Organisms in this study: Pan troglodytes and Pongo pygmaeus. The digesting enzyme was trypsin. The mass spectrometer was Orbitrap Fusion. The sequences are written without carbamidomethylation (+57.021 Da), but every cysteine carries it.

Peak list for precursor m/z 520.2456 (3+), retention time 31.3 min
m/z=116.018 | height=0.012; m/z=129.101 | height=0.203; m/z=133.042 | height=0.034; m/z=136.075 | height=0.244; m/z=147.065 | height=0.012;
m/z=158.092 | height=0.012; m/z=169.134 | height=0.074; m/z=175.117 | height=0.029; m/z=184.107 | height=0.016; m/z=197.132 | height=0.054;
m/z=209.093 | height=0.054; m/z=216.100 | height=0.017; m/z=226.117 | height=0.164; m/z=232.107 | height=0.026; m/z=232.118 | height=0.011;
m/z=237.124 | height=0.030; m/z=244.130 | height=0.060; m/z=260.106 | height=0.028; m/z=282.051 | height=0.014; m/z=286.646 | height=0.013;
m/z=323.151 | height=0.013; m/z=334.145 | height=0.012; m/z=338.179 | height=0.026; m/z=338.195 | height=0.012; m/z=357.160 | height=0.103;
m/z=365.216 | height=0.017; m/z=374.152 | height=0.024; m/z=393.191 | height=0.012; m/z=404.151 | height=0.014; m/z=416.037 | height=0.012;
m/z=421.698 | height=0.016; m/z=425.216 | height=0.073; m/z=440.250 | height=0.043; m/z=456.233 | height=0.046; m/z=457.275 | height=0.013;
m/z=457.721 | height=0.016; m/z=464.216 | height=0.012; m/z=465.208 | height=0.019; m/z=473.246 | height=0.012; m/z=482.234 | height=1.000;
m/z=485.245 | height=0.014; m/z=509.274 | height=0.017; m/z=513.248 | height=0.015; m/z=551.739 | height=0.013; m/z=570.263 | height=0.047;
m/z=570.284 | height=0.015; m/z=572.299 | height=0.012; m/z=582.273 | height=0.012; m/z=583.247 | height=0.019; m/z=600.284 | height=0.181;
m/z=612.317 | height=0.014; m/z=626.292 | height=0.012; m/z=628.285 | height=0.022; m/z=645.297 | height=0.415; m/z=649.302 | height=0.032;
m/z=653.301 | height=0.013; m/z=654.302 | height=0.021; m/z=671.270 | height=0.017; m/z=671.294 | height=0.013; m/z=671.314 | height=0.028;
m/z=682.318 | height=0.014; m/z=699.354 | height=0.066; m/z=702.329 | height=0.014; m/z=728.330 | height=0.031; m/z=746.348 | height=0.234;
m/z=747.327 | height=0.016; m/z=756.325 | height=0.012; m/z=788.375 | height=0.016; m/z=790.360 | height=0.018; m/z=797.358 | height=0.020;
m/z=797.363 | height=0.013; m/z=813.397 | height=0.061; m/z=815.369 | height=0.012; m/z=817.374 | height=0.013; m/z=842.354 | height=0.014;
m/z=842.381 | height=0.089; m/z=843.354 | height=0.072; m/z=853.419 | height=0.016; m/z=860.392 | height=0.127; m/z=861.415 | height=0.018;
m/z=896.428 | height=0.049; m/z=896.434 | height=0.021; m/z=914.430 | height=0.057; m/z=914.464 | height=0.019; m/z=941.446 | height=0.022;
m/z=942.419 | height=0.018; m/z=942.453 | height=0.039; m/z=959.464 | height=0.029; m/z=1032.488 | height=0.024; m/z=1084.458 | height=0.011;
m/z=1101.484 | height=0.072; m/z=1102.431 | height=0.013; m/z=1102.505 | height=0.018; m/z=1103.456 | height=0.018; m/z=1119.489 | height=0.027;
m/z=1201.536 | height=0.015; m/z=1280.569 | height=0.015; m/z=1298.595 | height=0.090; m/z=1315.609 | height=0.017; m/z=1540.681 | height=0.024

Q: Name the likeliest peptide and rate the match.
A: DKPVCVNTYGSYR
Reliability: 98%

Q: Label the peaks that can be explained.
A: 175.12 y1; 338.18 y2; 425.22 y3; 482.23 y4; 645.30 y5; 323.15 y5^2; 746.35 y6; 860.39 y7; 959.46 y8; 1119.49 y9; 1315.61 y11; 244.13 b2; 440.25 b4; 600.28 b5; 699.35 b6; 813.40 b7; 914.43 b8; 457.72 b8^2; 158.09 y1-17; 465.21 y4-17; 728.33 y6-18; 842.38 y7-18; 843.35 y7-17; 421.70 y7-18^2; 941.45 y8-18; 942.42 y8-17; 1101.48 y9-18; 551.74 y9-17^2; 1201.54 y10-17; 1298.60 y11-17; 649.30 y11-18^2; 226.12 b2-18; 582.27 b5-18; 583.25 b5-17; 682.32 b6-17; 896.43 b8-18; 260.11 int(VC); 357.16 int(PVC); 374.15 int(CVN); 671.31 int(PVCVNT); 133.04 immonium C(cam); 136.08 immonium Y

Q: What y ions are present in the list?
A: y1, y2, y3, y4, y5, y6, y7, y8, y9 and y11.